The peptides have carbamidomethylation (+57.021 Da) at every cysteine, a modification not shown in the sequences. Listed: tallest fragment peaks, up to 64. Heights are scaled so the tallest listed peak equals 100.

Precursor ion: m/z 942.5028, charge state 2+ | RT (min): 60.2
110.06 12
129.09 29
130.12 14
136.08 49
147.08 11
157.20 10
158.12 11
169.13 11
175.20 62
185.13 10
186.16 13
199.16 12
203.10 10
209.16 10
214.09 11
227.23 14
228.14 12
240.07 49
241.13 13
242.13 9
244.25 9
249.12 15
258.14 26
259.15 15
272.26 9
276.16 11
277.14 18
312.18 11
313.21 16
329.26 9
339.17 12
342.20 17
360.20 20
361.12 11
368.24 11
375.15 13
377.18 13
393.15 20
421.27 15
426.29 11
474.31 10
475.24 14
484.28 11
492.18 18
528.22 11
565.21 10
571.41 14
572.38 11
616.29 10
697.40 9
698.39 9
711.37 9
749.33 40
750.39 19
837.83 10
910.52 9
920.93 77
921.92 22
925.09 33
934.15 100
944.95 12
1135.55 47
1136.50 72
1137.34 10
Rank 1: GSLYATRPSLQGYITTR
Match probability: 99%
Lower-ranked matches: n/a
Calculated mass: 1882.9901 Da; Error: +0.5 ppm; Intensity explained: 33%; Bond coverage: 7 of 16; Neutral mass: 1882.991 Da; Residues whose order the peaks leave open: G1-L3, T6-R7, P8-I14
Identified fragments: 175.20 (y1); 240.07 (b3-H2O); 136.08 (imm. Y); 1135.55 (y10); 749.33 (b7); 258.14 (b3); 360.20 (y3-NH3); 393.15 (a4); 750.39 (b7 isotope); 492.18 (b5); 421.27 (b4); 377.18 (y3); 276.16 (y2); 474.31 (b5-H2O); 565.21 (a6)

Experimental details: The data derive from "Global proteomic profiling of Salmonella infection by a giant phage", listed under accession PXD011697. The sample is from Salmonella phage SPN3US. Sample conditions: material: cells; medium: M9CA medium with glucose. The digestion used trypsin. Acquisition instrument: Orbitrap Fusion Lumos. Expect fragment mass errors of up to 0.5 m/z.